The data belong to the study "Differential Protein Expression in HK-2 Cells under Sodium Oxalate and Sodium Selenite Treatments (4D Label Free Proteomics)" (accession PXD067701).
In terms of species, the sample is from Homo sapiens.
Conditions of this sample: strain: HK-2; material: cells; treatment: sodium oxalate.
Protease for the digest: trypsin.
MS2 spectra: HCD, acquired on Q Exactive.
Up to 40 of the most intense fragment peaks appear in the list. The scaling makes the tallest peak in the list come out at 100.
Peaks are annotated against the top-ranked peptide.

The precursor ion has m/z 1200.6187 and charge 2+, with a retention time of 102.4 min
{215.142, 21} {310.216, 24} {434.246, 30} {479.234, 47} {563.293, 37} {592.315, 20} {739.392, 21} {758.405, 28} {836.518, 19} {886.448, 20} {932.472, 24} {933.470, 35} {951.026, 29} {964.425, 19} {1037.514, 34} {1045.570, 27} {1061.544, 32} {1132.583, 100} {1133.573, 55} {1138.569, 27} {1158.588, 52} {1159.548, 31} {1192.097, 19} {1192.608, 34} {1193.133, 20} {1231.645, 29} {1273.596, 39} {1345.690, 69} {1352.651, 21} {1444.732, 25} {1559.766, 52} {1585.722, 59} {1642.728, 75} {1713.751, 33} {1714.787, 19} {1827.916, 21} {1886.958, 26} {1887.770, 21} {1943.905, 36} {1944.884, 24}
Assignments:
ion	m/z
y10	1132.583
y12	1345.690
y14	1559.766
y5	563.293
y18	1943.905
y8	933.470
b10-H2O	1037.514
p-NH3 2+ iso1	1192.608
y9	1061.544
y4	434.246
y11	1231.645
y17	1886.958
y13	1444.732
b3-H2O	310.216
b2	215.142
y16-H2O 2+	886.448
p-NH3 2+	1192.097
Potential peptides:
1. ITLEGPTEDVNVAQEQIEGMVK (99%)
Modified residues: none
Formula: C102H170N26O38S
Mass error: +14.1 ppm
Backbone bonds with an ion: 12 of 21
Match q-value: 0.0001
Protein: Vigilin (HDLBP, Q00341)
Species: Homo sapiens
Residues the ladder does not order: I1-T2, L3-E4, P6-E8, E15-I17, G19-K22